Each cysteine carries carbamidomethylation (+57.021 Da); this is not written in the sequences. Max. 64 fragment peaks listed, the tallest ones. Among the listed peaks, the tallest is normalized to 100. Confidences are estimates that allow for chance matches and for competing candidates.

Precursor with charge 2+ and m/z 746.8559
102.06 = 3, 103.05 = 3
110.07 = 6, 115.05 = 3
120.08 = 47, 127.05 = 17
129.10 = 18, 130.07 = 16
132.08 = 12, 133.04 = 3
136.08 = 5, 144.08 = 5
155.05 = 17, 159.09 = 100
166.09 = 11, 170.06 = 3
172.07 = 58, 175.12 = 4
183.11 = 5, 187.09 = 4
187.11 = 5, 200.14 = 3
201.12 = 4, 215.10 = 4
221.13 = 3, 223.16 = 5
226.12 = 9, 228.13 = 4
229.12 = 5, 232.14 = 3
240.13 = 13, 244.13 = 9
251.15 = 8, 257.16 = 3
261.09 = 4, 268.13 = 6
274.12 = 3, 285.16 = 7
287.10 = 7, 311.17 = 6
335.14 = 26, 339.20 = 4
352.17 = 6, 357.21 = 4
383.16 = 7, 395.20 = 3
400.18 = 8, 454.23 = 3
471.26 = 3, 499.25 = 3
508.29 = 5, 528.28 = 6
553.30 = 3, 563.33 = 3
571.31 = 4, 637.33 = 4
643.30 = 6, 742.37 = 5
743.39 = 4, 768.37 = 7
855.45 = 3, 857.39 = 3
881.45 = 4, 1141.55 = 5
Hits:
* GNLDVDKLNGDWF 99%
Modifications: none | Chemical formula: C67H97N17O22 | Precursor error: -1.4 ppm | Backbone bonds with an ion: 8 of 12 | Neutral mass: 1491.697 Da | Cleavage: one end was not made by the enzyme | Order not fixed by the main ion series: G1-N2, D6-K7, N9-D11
What each peak is: 120.08 = F immonium, 155.05 = b2-NH3, 159.09 = W immonium, 166.09 = y1, 172.07 = b2, 187.11 = internal DV-CO, 200.14 = internal NL-CO, 201.12 = internal LD-CO, 215.10 = internal DV, 228.13 = internal NL, 229.12 = internal LD, 244.13 = internal DK, 257.16 = a3, 268.13 = b3-NH3, 285.16 = b3, 287.10 = internal NGD, 352.17 = y2, 357.21 = internal DKL, 383.16 = b4-NH3, 400.18 = b4, 471.26 = a5, 499.25 = b5, 742.37 = b7, 855.45 = b8, 1141.55 = b11

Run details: The biological material was derived from Rattus norvegicus. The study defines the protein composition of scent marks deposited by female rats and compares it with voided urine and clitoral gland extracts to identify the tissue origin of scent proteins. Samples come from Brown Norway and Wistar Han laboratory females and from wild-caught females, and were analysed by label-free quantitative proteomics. Recorded for this sample: method: nanoLC-MS/MS, data-dependent acquisition, label-free. Protease used: trypsin.